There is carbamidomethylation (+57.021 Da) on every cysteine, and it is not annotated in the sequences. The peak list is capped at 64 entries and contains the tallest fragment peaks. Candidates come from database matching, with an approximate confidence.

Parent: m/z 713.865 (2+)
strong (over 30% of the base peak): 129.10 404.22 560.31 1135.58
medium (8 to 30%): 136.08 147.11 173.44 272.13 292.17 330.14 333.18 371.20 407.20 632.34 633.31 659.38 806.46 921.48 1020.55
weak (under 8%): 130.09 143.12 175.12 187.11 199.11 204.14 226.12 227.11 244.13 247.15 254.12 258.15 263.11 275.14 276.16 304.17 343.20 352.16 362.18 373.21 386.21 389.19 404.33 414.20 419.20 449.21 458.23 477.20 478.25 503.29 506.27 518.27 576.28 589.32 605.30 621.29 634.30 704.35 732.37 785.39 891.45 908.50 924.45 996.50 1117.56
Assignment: YKDVDFVGVAGEK [high, 99%]
PTMs: none; Calculated monoisotopic mass: 1425.7140 Da; Matched intensity: 79%; Neutral mass: 1425.715 Da; Order taken from the database: none
Marked peaks: 129.10 (y1-H2O), 1135.58 (y11), 560.31 (y6), 404.22 (y4), 921.48 (y9), 136.08 (imm Y), 407.20 (b3), 806.46 (y8), 292.17 (b2), 1020.55 (y10), 659.38 (y7), 333.18 (y3), 147.11 (y1), 632.34 (y12++), 330.14 (int DVD), 477.20 (int DVDF), 275.14 (b2-NH3), 503.29 (y5), 247.15 (int FV), 419.20 (int DFVG), 362.18 (int VDF), 130.09 (y1-NH3), 506.27 (b4), 276.16 (y2), 343.20 (int KDV), 389.19 (b3-H2O), 386.21 (y4-H2O), 621.29 (b5), 244.13 (int KD), 258.15 (y2-H2O), 304.17 (int FVG), 924.45 (b8), 458.23 (int KDVD), 1117.56 (y11-H2O)

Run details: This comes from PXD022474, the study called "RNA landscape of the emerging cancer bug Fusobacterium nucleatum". Organism: Fusobacterium nucleatum subsp. nucleatum ATCC 23726. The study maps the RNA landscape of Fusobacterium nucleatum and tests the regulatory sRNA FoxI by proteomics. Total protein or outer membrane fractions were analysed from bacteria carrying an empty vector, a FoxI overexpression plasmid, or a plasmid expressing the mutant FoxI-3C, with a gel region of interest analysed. The sample: strain: ATCC 23726. The proteins underwent trypsin digestion. Fragmentation was carried out by HCD, with Orbitrap Fusion as the instrument.